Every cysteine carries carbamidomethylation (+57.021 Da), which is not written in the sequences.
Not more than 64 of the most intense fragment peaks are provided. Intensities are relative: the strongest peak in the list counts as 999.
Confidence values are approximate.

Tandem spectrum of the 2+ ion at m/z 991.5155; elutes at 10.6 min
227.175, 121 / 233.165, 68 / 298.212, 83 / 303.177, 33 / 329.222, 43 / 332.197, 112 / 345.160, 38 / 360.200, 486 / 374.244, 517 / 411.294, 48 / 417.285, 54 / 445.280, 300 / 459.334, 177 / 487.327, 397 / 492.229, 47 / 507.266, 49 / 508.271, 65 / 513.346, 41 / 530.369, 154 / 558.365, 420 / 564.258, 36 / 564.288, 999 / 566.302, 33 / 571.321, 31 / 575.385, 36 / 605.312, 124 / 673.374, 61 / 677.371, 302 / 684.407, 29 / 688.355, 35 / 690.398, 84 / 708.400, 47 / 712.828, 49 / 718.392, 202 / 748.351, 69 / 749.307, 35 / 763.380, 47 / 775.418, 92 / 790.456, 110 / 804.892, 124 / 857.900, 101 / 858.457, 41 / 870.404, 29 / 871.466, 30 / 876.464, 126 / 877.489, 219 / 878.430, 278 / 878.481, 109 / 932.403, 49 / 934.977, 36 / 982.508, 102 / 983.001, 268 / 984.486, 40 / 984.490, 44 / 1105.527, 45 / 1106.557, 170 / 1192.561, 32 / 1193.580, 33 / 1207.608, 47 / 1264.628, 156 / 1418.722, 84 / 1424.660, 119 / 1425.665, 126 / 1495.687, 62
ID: LLFIACGTNDSLIGFGQR
Reliability: 0.99
Chemical formula: C88H140N24O26S
Theoretical neutral mass: 1981.0091 Da
Precursor mass error: +3.7 ppm
Intensity explained: 83%
Backbone bonds with an ion: 15 of 17
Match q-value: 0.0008
Measured neutral mass: 1981.016 Da
Peak assignments:
* 564.29 = y5
* 374.24 = b3
* 360.20 = y3
* 558.37 = b5
* 487.33 = b4
* 677.37 = y6
* 445.28 = internal-LFIA
* 878.43 = y16 2+
* 983.00 = precursor-NH3 2+
* 877.49 = y8
* 718.39 = b6
* 459.33 = a4
* 1106.56 = y10
* 1264.63 = y12
* 530.37 = a5
* 876.46 = b8
* 1425.67 = y13 isotope
* 804.89 = y15 2+
* 227.18 = b2
* 1424.66 = y13
* 332.20 = internal-FIA
* 790.46 = y7
* 982.51 = precursor-H2O 2+
* 775.42 = b7
* 690.40 = a6
* 1418.72 = b13
* 748.35 = y14 2+
* 1495.69 = y14
* 712.83 = y13 2+
* 507.27 = y4
* 492.23 = internal-FIAC
* 1207.61 = y11
* 1105.53 = b10
* 858.46 = b8-H2O
* 345.16 = internal-IAC
* 934.98 = y17 2+
* 303.18 = y2
* 1192.56 = b11

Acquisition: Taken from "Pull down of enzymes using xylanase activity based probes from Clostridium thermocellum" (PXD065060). The origin of the sample is Acetivibrio thermocellus DSM 2360. Sample details: strain: DSM 2360; material: secretome; medium: MTC medium with cellobiose. Peptides were produced with trypsin as the protease. For these measurements the instrument was timsTOF HT.